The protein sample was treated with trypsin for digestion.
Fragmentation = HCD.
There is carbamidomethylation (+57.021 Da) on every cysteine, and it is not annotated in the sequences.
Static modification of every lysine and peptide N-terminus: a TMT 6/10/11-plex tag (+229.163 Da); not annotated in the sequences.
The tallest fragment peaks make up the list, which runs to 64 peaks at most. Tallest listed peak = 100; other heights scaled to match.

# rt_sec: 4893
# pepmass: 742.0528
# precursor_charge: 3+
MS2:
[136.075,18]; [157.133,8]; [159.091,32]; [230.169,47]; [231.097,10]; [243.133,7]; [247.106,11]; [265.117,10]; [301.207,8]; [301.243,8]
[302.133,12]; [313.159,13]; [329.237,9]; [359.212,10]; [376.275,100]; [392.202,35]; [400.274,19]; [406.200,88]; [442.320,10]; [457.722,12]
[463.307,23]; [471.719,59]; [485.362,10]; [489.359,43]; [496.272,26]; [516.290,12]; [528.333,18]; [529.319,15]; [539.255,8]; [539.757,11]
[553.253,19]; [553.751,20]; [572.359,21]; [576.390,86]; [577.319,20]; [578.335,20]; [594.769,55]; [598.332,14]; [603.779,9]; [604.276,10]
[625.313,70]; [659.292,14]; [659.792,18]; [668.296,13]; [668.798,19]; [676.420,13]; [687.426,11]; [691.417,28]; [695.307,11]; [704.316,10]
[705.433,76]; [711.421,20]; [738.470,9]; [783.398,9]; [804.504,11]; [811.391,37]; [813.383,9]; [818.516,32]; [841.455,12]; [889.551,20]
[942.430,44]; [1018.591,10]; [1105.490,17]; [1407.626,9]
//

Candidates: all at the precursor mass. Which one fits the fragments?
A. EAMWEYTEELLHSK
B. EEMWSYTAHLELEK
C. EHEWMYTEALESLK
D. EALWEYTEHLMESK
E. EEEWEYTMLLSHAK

Result: C, EHEWMYTEALESLK.

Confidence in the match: 99%
Peak labels: 376.275 y1, 406.200 b4++, 576.390 y3, 705.433 y4, 625.313 b3, 471.719 b5++, 594.769 b7-H2O++, 230.169 whole tag, 942.430 b5, 489.359 y2, 811.391 b4, 159.091 immonium W, 818.516 y5, 496.272 b2, 553.751 b6++ iso1, 889.551 y6, 553.253 b6++, 668.798 b8++ iso1, 659.792 b8-H2O++ iso1, 136.075 immonium Y, 1105.490 b6, 659.292 b8-H2O++, 313.159 b3++, 668.296 b8++, 302.133 internal TEA, 687.426 y4-H2O, 247.106 internal YT-H2O, 604.276 b7++ iso1, 231.097 internal TE, 265.117 internal YT, 1018.591 y7, 359.212 b1, 603.779 b7++, 783.398 a4, 243.133 internal LE